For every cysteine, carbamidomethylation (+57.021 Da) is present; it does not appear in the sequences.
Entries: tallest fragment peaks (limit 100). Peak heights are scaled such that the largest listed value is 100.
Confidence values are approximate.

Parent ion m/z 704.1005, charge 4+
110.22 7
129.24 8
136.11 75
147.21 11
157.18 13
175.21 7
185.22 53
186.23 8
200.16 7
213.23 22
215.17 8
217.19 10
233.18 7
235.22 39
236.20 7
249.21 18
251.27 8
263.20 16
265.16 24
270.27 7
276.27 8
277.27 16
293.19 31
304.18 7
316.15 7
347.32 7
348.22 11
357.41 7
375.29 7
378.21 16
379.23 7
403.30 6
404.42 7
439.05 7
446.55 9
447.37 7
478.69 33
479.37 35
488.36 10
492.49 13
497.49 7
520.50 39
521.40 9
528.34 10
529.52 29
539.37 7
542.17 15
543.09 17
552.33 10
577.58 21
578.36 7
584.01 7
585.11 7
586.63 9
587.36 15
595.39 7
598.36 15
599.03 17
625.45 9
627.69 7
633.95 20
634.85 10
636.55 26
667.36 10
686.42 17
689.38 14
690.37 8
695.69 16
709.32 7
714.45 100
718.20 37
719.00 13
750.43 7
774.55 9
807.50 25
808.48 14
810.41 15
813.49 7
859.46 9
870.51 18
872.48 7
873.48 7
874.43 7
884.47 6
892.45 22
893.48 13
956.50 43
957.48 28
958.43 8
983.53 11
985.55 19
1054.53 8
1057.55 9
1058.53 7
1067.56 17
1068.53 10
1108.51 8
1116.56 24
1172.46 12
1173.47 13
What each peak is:
m/z 147.21: y1+ +K
m/z 276.27: y2+ +E
m/z 552.33: y4+ +M(ox)E
m/z 689.38: y5+ +H
m/z 859.46: y7+ +GL
m/z 956.50: y8+ +P
m/z 478.69: y8++
m/z 1057.55: y9+ +T
m/z 529.52: y9++
m/z 1172.46: y10+ +D
m/z 636.55: y11++ +V
m/z 718.20: y12++ +Y
m/z 774.55: y13++ +I
m/z 213.23: b2+ +IV
m/z 270.27: b3+ +G
m/z 520.50: b5+ +IH
m/z 750.43: b7+ +TE
m/z 807.50: b8+ +G
m/z 404.42: b8++
m/z 1067.56: b10+ +PY
m/z 598.36: b11++ +Q
m/z 633.95: b12++ +A
m/z 129.24: y1-H2O+
m/z 185.22: a2+
m/z 110.22: immonium H
m/z 136.11: immonium Y
m/z 521.40: b5+ isotope
m/z 808.48: b8+ isotope
m/z 957.48: y8+ isotope
m/z 1058.53: y9+ isotope
m/z 1068.53: b10+ isotope
Best candidate: IVGIHTEGPYQAIYVDTPGLHM(ox)EEK (99%)
Modifications: oxidation on M22; Formula: C126H193N31O40S; Theoretical neutral mass: 2812.3742 Da; Matched intensity: 41%; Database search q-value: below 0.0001; Stretches of unproven order: I1-V2, I4-H5, T6-E7, P9-Y10, G19-L20, M22-E23

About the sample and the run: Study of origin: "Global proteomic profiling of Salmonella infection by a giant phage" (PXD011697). Origin (species): Salmonella phage SPN3US. Recorded for this sample: material: cells; medium: M9CA medium with glucose. The sample was digested using trypsin. The instrument in this experiment was Orbitrap Fusion Lumos. MS2 resolution: low (0.5 m/z tolerance).